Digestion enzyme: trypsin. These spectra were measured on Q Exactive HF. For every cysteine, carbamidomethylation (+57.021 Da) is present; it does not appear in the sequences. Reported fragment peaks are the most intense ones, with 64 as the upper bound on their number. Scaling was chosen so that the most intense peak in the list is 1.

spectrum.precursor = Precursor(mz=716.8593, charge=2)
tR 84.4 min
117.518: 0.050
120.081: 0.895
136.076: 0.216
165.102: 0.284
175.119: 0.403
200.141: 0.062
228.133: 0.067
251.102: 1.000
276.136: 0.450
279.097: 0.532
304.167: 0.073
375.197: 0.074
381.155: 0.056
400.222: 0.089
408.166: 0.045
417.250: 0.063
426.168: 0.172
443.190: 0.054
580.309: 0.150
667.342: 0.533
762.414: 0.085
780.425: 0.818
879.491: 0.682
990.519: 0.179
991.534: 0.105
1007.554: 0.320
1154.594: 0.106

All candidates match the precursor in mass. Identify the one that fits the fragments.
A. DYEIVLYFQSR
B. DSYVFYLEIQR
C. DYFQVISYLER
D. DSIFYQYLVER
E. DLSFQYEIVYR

C, namely DYFQVISYLER. Matches among the b and y ions: 2 for A, 1 for B, 10 for C, 2 for D and 1 for E.

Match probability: 99%
Assignments: 251.102 = a2+, 120.081 = imm. F, 780.425 = y6+, 879.491 = y7+, 667.342 = y5+, 279.097 = b2+, 276.136 = internal FQ, 175.119 = y1+, 1007.554 = y8+, 136.076 = imm. Y, 990.519 = y8-NH3+, 426.168 = b3+, 580.309 = y4+, 400.222 = y3-NH3+, 762.414 = y6-H2O+, 304.167 = y2+, 228.133 = internal QV, 417.250 = y3+, 200.141 = internal QV-CO